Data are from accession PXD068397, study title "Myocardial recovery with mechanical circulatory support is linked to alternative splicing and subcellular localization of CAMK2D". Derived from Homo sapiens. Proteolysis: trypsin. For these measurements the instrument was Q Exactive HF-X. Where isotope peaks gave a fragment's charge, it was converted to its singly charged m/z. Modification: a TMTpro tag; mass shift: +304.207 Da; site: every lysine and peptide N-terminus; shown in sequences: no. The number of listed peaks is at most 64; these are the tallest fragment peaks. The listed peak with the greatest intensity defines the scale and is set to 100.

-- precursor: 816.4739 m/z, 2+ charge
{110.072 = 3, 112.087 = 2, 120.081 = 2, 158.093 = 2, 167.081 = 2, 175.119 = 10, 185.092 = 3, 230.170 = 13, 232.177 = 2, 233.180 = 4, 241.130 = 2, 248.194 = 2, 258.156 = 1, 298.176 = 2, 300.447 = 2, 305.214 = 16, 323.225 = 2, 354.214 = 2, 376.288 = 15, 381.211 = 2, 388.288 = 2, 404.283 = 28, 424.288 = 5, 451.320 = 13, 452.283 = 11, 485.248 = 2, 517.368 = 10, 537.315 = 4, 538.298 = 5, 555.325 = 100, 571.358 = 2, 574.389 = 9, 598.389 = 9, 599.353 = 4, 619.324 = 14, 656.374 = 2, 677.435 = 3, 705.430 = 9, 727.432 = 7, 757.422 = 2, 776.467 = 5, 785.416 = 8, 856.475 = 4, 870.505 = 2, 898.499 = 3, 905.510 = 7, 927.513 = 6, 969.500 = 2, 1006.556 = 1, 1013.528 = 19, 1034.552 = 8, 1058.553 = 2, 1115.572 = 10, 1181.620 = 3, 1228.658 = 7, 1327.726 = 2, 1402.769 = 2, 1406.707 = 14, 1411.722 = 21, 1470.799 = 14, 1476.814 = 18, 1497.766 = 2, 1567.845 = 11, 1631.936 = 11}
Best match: VLGMAEEFK - 90%
Mods: only the fixed ones | Precursor error: +5.1 ppm | Bonds covered: 8 of 8 | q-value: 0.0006 | Termini: one end was not made by the enzyme | Stretches of unproven order: none
What each peak is: 404.28 b1, 305.21 whole tag, 376.29 a1, 451.32 y1, 1631.94 p, 517.37 b2, 1115.57 y7, 598.39 y2, 705.43 b4, 574.39 b3, 1034.55 b7, 905.51 b6, 1228.66 y8, 727.43 y3, 927.51 y5, 776.47 b5, 856.48 y4, 677.44 a4, 1181.62 b8, 120.08 imm F, 1058.55 y6, 1006.56 a7